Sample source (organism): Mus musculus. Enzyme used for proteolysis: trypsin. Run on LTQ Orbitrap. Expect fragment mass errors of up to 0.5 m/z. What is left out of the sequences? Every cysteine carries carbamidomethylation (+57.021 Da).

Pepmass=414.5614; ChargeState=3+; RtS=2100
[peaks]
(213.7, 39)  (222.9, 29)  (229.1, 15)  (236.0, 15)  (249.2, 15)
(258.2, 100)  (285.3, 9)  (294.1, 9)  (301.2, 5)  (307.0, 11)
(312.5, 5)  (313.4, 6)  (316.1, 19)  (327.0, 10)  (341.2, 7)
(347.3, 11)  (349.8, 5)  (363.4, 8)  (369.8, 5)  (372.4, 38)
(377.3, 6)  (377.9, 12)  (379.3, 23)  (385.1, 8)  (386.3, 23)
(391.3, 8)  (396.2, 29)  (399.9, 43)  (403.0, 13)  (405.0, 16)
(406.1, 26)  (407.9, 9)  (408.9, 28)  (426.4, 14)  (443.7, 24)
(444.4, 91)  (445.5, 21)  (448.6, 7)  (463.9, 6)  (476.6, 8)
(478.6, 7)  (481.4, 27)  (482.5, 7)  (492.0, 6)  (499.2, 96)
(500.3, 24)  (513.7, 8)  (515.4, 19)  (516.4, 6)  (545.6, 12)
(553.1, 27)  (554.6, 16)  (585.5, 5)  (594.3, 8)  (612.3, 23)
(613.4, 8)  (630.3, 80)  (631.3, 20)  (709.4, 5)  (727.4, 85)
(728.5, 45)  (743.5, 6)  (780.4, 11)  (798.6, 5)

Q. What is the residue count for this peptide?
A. Residues: 11.

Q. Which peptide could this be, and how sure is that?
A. HFTILDAPGHK[Label:13C(6)], 99%

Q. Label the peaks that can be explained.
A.
y5++	258.2
b4	499.2
y4	444.4
b6	727.4
y6	630.3
b6 M+1	728.5
b7++	399.9
y7++	372.4
y4++	222.9
parent-H2O+++	408.9
y10++	553.1
b4 M+1	500.3
b3	386.3
b5	612.3
y4 M+1	445.5
y6 M+1	631.3
y5	515.4
y6++	316.1
y4-H2O	426.4
b10++	545.6
b5++ or y6-H2O++	307.0
y3	347.3
b2	285.3
b5 M+1	613.4
b8++	448.6
y5 M+1	516.4
y7	743.5
b7	798.6
b6-H2O	709.4

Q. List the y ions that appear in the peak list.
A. y3, y4, y5, y6, y7 and y10.